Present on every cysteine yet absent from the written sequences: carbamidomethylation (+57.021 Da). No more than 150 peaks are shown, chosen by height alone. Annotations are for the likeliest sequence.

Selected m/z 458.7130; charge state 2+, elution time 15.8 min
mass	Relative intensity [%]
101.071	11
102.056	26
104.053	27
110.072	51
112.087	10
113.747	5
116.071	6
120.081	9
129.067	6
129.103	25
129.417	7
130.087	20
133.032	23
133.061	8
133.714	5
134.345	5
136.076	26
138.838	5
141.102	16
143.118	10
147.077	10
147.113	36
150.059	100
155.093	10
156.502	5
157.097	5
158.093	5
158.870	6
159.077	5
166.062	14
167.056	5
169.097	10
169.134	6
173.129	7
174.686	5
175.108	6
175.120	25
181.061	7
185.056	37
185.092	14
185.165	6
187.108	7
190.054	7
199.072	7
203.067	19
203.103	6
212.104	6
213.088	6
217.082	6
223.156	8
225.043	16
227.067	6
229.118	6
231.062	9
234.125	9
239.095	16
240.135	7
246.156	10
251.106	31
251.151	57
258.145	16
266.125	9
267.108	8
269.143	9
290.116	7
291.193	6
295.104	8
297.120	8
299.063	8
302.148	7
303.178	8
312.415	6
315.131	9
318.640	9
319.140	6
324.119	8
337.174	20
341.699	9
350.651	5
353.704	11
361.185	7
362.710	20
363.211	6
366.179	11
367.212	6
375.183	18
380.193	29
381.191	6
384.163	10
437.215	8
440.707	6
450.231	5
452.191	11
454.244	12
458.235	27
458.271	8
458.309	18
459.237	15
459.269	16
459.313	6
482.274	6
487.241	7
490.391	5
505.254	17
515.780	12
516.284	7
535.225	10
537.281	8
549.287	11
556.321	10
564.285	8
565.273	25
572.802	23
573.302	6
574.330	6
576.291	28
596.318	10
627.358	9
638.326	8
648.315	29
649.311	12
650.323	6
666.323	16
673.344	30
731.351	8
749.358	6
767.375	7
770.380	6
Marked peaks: 101.071 -> imm(Q), 102.056 -> imm(E), 104.053 -> imm(M), 110.072 -> imm(H), 150.059 -> y1, 223.156 -> a2, 251.106 -> y2, 251.151 -> b2, 297.120 -> internal EGQ-18, 315.131 -> internal EGQ, 375.183 -> b7-18^2, 380.193 -> b3, 437.215 -> b4, 452.191 -> internal HEGQ, 537.281 -> a5, 565.273 -> b5, 638.326 -> a6, 648.315 -> b6-18, 666.323 -> b6, 749.358 -> b7-18, 767.375 -> b7
Putative IDs: {"LHEGQTTM": "99%"}
Elemental formula: C37H61N11O14S | Theoretical neutral mass: 915.4120 Da | Precursor mass error: -0.6 ppm | Explained intensity: 30% | Bond coverage: 6 of 7 | Taxon: Mycobacterium tuberculosis | Precursor neutral mass: 915.411 Da | Termini: one end was not made by the enzyme

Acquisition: The study covers Homo sapiens and Mycobacterium tuberculosis H37Rv. Sample conditions: material: exhaled breath condensate; extract: total protein, trypsin digest. The peptides come from proteins digested with trypsin. Instrument of acquisition: Q Exactive HF-X.